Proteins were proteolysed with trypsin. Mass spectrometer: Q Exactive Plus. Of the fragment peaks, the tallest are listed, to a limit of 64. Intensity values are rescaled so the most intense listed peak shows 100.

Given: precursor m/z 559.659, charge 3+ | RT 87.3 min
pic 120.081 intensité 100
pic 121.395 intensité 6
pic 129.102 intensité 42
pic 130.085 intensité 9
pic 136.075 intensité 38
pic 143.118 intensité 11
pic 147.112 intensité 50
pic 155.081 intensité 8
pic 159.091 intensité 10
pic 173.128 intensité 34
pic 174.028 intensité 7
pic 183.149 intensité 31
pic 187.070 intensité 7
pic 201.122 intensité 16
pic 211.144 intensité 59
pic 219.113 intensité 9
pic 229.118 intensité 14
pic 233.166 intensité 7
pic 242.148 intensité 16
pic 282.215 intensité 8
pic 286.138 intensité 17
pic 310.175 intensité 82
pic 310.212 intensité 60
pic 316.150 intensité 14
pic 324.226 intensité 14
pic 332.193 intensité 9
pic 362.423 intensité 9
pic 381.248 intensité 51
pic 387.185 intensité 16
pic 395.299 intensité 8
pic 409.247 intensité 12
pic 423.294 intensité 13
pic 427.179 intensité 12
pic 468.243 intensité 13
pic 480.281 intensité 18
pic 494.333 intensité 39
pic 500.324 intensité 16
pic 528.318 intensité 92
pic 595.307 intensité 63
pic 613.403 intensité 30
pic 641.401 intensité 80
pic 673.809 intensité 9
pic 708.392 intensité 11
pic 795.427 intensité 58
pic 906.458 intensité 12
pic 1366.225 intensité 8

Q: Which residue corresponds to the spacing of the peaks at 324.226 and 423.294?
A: The observed gap, 99.068, agrees with the residue mass of valine (V), 99.068.

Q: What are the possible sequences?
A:
#1 IPLVAFIQSIDAVYK (99%)

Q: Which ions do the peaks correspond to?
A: 147.112 y1 +K; 310.175 y2 +Y; 409.247 y3 +V; 480.281 y4 +A; 595.307 y5 +D; 708.392 y6 +I; 795.427 y7 +S; 211.144 b2 +IP; 324.226 b3 +L; 423.294 b4 +V; 494.333 b5 +A; 641.401 b6 +F; 129.102 y1-H2O; 130.085 y1-NH3; 906.458 y8-NH3; 183.149 a2; 395.299 a4; 613.403 a6; 173.128 internal SI-CO; 187.070 internal DA; 201.122 internal SI; 219.113 internal AF; 229.118 internal ID; 242.148 internal IQ; 286.138 internal DAV; 310.212 internal PLV; 316.150 internal SID; 381.248 internal PLVA; 387.185 internal SIDA; 528.318 internal PLVAF; 120.081 Imm-F; 136.075 Imm-Y

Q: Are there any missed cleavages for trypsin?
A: None were missed.

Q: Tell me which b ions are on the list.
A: b2, b3, b4, b5 and b6.